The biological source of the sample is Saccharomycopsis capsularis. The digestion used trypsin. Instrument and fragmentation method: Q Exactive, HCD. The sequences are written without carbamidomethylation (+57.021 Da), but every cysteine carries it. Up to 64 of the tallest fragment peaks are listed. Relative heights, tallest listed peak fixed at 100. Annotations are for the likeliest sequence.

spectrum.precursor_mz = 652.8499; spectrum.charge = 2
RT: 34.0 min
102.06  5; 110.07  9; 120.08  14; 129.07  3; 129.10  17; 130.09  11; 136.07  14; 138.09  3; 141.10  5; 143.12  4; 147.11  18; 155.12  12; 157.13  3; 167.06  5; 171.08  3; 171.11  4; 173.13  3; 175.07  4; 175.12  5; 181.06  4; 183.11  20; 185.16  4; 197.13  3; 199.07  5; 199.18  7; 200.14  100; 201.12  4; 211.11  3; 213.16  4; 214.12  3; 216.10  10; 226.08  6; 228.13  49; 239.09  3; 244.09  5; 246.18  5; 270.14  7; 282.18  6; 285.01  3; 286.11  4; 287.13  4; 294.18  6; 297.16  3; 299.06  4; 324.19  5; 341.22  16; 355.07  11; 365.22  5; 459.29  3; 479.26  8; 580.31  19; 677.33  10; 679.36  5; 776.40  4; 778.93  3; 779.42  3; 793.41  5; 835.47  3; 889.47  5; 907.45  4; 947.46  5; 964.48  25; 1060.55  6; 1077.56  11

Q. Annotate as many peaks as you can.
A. 147.11 -> y1 +K | 294.18 -> y2 +F | 365.22 -> y3 +A | 479.26 -> y4 +N | 580.31 -> y5 +T | 679.36 -> y6 +V | 793.41 -> y7 +N | 907.45 -> y8 +N | 964.48 -> y9 +G | 1077.56 -> y10 +I | 228.13 -> b2 +NL | 341.22 -> b3 +I | 129.10 -> y1-18 | 130.09 -> y1-17 | 947.46 -> y9-17 | 1060.55 -> y10-17 | 211.11 -> b2-17 | 324.19 -> b3-17 | 200.14 -> a2 | 143.12 -> IG-28 internal | 171.11 -> IG internal | 173.13 -> VT-28 internal | 183.11 -> VT-18 internal | 201.12 -> VT internal | 214.12 -> NV internal | 216.10 -> TN internal | 286.11 -> GNN internal | 287.13 -> TNA internal | 120.08 -> imm(F)

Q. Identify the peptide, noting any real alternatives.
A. NLIGNNVTNAFK
Reliability: 99%

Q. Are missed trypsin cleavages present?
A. None were missed.